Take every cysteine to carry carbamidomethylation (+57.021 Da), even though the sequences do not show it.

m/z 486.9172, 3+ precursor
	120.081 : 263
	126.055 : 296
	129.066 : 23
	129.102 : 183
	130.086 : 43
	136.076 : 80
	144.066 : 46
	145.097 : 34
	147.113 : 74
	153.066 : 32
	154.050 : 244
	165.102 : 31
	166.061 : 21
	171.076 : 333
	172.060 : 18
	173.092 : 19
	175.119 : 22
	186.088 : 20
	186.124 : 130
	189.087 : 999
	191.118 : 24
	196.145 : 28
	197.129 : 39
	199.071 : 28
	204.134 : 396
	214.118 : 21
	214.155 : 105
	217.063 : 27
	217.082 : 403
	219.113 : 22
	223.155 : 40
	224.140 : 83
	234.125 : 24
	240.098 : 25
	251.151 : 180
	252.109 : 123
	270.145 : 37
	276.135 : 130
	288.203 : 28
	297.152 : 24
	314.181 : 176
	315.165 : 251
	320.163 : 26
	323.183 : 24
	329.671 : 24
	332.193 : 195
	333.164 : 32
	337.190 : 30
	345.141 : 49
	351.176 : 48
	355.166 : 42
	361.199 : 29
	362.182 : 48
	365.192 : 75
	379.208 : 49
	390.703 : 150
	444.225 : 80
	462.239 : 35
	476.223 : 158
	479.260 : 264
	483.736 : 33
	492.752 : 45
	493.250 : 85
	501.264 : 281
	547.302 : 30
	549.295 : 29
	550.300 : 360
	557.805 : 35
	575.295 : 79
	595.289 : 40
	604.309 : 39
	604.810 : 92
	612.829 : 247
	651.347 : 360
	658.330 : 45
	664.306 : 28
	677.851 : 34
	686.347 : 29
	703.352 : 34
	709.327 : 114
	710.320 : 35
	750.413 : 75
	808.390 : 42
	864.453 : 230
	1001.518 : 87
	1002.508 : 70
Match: SEQLHNVTAFQGK
Reliability: 0.99
Modifications: none
Molecular formula: C63H99N19O21
Monoisotopic mass: 1457.7263 Da
Matched intensity: 71%
Bond coverage: 12 of 12
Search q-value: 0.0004
Protein's organism: Homo sapiens
Measured neutral mass: 1457.730 Da
Labelled peaks: 147.113 -> y1, 204.134 -> y2, 332.193 -> y3, 479.260 -> y4, 550.300 -> y5, 651.347 -> y6, 750.413 -> y7, 864.453 -> y8, 1001.518 -> y9, 501.264 -> y9²⁺, 557.805 -> y10²⁺, 686.347 -> y12²⁺, 217.082 -> b2, 345.141 -> b3, 595.289 -> b5, 709.327 -> b6, 355.166 -> b6²⁺, 808.390 -> b7, 129.102 -> y1-H2O, 130.086 -> y1-NH3, 186.124 -> y2-H2O, 314.181 -> y3-H2O, 315.165 -> y3-NH3, 462.239 -> y4-NH3, 492.752 -> y9-NH3²⁺, 549.295 -> y10-NH3²⁺, 612.829 -> y11-H2O²⁺, 677.851 -> y12-NH3²⁺, 199.071 -> b2-H2O, 189.087 -> a2, 145.097 -> internal TA-CO, 173.092 -> internal TA, 186.088 -> internal QG, 191.118 -> internal AF-CO, 214.118 -> internal NV, 219.113 -> internal AF, 223.155 -> internal LH-CO, 251.151 -> internal LH, 252.109 -> internal HN, 276.135 -> internal FQ, 320.163 -> internal TAF, 351.176 -> internal HNV, 365.192 -> internal LHN, 379.208 -> internal QLH, 493.250 -> internal QLHN, 120.081 -> imm F

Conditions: This sample is of Homo sapiens origin. Cleaved with trypsin. Fragment spectra were generated by HCD and measured on Q Exactive.